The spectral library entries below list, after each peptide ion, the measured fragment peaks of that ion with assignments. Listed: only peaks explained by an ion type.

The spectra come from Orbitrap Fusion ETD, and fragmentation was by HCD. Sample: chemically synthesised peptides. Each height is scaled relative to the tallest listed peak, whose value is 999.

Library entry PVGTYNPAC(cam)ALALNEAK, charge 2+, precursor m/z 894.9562
129.102,55 [y1-H2O]; 136.076,66 [imm. Y]; 147.112,43 [y1]; 169.134,279 [a2]
197.128,192 [b2]; 218.149,73 [y2]; 254.149,74 [b3]; 278.113,43 [int YN]
327.200,56 [a4]; 337.187,140 [b4-H2O]; 355.196,156 [b4]; 461.235,149 [y4]
490.270,61 [a5]; 500.248,63 [b5-H2O]; 518.260,122 [b5]; 574.319,167 [y5]
579.295,55 [y11++]; 584.284,57 [int PAC(cam)ALA]; 615.274,78 [b6-NH3]; 632.303,205 [b6]
645.354,172 [y6]; 758.442,47 [y7]; 989.503,132 [y9]; 1060.551,58 [y10]
1157.595,999 [y11]; 1271.628,306 [y12]; 1434.701,140 [y13]; 1592.776,177 [y15]
Chance of being right: 99%